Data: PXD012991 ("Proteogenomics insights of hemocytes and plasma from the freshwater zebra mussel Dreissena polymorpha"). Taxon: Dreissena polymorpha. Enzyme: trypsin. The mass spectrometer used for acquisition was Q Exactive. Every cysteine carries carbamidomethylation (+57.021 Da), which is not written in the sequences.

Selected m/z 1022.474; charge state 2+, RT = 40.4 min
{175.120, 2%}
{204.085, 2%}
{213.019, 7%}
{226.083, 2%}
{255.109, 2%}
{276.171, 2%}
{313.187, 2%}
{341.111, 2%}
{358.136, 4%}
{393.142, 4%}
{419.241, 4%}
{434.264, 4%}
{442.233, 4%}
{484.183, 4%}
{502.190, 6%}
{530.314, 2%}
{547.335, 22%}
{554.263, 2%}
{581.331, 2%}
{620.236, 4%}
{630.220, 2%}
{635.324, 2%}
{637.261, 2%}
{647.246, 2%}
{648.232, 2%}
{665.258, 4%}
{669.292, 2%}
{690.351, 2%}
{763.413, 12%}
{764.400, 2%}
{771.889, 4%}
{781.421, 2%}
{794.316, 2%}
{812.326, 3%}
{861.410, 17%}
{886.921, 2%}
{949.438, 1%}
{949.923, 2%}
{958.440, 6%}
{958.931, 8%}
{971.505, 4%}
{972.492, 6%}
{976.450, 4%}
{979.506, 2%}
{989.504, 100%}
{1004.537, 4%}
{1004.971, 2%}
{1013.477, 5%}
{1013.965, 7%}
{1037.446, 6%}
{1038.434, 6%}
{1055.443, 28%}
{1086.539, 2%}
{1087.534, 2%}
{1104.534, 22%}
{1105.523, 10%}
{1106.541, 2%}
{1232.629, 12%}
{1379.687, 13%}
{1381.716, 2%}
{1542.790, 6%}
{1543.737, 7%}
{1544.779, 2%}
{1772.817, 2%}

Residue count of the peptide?
The peptide is 17 residues long.

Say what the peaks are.
y4 547.335; y6 763.413; y8 989.504; y9 1104.534; y10 1232.629; y11 1379.687; y11 2+ 690.351; y12 2+ 771.889; b5 502.190; b6 665.258; b7 812.326; b9 1055.443; b16 2+ 949.438; y4-NH3 530.314; y8-H2O 971.505; y8-NH3 972.492; y9-H2O 1086.539; b3-H2O 255.109; b5-H2O 484.183; b6-H2O 647.246; b6-NH3 648.232; b7-H2O 794.316; b9-H2O 1037.446; b9-NH3 1038.434; a6 637.261; precursor-H2O 2+ 1013.477; precursor-NH3 2+ 1013.965; int(FK) 276.171; int(QND) 358.136; int(NDY) 393.142; int(DYFK) 554.263; y9-H2O isotope 1087.534

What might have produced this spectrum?
GSQNDYFKDPESEPFRK (confidence 0.99)

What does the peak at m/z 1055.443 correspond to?
The peak at m/z 1055.443 belongs to b9, i.e. the first 9 residues (GSQNDYFKD), charge 1+.